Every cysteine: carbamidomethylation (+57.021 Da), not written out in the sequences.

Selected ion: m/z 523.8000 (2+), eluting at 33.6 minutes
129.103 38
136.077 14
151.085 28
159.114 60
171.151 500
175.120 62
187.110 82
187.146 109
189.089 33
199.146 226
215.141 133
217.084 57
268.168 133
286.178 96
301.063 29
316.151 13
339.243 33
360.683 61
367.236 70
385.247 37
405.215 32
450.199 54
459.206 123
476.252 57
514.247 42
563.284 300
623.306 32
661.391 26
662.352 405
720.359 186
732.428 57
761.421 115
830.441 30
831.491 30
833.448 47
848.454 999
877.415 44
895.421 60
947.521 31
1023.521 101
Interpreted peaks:
| m/z | ion |
|---|---|
| 175.120 | y1+ +R |
| 405.215 | y3+ +TE |
| 476.252 | y4+ +A |
| 563.284 | y5+ +S |
| 662.352 | y6+ +V |
| 761.421 | y7+ +V |
| 848.454 | y8+ +S |
| 947.521 | y9+ +V |
| 199.146 | b2+ +VV |
| 286.178 | b3+ +S |
| 385.247 | b4+ +V |
| 830.441 | y8-H2O+ |
| 268.168 | b3-H2O+ |
| 367.236 | b4-H2O+ |
| 171.151 | a2+ |
| 159.114 | int VS-CO |
| 187.110 | int VS |
Suggested sequence: VVSVVSATER
Est. probability: 99%
Calculated monoisotopic mass: 1045.5768 Da; Precursor error: +8.3 ppm; Matched intensity: 71%; Cleavages seen: 8 of 9; Source protein: AT-rich interactive domain-containing protein 4A (ARID4A, P29374); Organism: Homo sapiens

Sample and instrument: Species of origin: Homo sapiens. Digestion: trypsin. Spectra were acquired by HCD fragmentation.